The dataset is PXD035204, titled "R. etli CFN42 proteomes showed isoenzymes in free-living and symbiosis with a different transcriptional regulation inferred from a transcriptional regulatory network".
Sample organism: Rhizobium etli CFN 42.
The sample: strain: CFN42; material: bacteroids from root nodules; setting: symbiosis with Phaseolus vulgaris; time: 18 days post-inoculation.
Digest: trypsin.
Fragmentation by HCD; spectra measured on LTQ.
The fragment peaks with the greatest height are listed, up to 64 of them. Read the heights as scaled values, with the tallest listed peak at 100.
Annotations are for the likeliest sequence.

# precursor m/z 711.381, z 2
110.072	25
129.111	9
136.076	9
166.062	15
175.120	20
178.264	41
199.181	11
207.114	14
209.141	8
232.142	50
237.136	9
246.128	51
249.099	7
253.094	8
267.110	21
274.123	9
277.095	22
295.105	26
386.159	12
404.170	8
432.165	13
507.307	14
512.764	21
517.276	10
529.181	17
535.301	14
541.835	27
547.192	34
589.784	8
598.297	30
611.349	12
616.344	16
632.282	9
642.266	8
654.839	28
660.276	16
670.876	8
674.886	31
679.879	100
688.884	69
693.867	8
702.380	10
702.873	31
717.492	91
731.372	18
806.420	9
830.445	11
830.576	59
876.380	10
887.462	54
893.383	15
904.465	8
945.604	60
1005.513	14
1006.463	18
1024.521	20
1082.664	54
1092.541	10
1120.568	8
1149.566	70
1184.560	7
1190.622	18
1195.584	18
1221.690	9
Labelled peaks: y1 (175.12), y2 (232.14), y5 (517.28), y6 (616.34), y7 (731.37), y8 (830.45), y9 (887.46), y10 (1024.52), y10++ (512.76), y12 (1195.58), y12++ (598.30), y13++ (654.84), b5 (535.30), b8 (806.42), b12 (1190.62), y12-NH3++ (589.78), a2 (199.18), a5 (507.31), precursor-H2O++ (702.38), precursor-NH3++ (702.87), H immonium (110.07)
Peptide call: ILGNHGVDVAVN[+0.9840]GR
Est. probability: 0.99
Molecular formula: C60H100N20O20 | Monoisotopic mass: 1420.7423 Da | Backbone bonds with an ion: 10 of 13 | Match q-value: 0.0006 | From protein: UDP-N-acetylglucosamine 1-carboxyvinyltransferase (murA, Q2KCP0) | Residues: 56-69 | Species: Rhizobium etli | Order not shown by the fragments: G3-N4, A10-N12